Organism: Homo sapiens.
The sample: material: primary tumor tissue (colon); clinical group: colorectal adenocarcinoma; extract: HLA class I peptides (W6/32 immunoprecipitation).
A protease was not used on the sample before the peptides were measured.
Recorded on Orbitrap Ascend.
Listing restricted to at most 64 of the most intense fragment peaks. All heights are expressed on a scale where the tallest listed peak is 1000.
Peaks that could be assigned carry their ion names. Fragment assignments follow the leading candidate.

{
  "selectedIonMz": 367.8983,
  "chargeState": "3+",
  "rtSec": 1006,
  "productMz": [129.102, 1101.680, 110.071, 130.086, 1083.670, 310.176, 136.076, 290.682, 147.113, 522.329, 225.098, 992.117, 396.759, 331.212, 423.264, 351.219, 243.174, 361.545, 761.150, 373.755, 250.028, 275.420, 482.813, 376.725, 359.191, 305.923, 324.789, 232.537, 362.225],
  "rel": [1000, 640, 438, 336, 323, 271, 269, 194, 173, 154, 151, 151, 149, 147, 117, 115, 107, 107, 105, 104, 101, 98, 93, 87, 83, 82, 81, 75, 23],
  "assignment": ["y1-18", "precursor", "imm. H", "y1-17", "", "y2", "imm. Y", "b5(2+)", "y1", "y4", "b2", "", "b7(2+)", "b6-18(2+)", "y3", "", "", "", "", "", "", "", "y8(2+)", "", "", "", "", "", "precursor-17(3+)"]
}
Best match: HSKVKVIYK, 0.99
Mods: none
Chemical formula: C52H88N14O12
Theoretical neutral mass: 1100.6706 Da
Precursor mass error: +2.2 ppm
Share of listed intensity explained: 72%
Bonds covered: 6 of 8
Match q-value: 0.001
Source protein: DNA (cytosine-5)-methyltransferase 1 (DNMT1, P26358)
Protein's organism: Homo sapiens
Observed mass: 1100.673 Da
Order not fixed by the main ion series: K3-K5